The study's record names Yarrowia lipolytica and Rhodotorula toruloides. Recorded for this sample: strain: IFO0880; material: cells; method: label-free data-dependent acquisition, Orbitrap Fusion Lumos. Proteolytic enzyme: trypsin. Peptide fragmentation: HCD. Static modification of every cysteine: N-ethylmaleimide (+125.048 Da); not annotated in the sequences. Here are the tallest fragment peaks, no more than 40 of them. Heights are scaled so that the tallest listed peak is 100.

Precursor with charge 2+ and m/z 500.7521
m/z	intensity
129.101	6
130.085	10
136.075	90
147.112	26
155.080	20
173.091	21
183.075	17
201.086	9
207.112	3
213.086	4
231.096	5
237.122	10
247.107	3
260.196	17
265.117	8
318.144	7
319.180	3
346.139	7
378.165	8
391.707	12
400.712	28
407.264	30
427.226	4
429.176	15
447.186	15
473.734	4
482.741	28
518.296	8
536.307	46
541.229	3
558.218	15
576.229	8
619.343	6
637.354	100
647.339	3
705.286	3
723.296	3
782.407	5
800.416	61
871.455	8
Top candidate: EAYTEFLK
Certainty: almost certain, 99%
Chemical formula: C47H69N9O15
Theoretical neutral mass: 999.4913 Da
Precursor error: -1.7 ppm
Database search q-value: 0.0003
Observed mass: 999.490 Da
Residues whose order the peaks leave open: none
Fragment assignments: 637.354 y5, 136.075 immonium Y, 800.416 y6, 536.307 y4, 407.264 y3, 400.712 y6(2+), 147.112 y1, 173.091 a2, 183.075 b2-H2O, 260.196 y2, 447.186 b4-H2O, 391.707 y6-H2O(2+), 237.122 internal YT-CO, 130.085 y1-NH3, 201.086 b2, 518.296 y4-H2O, 378.165 internal TEF, 871.455 y7, 265.117 internal YT, 576.229 b5-H2O, 346.139 b3-H2O, 619.343 y5-H2O, 129.101 y1-H2O, 782.407 y6-H2O, 231.096 internal TE, 427.226 y7-H2O(2+), 213.086 internal TE-H2O, 247.107 internal YT-H2O, 319.180 y5(2+), 541.229 internal YTEF, 723.296 b6-H2O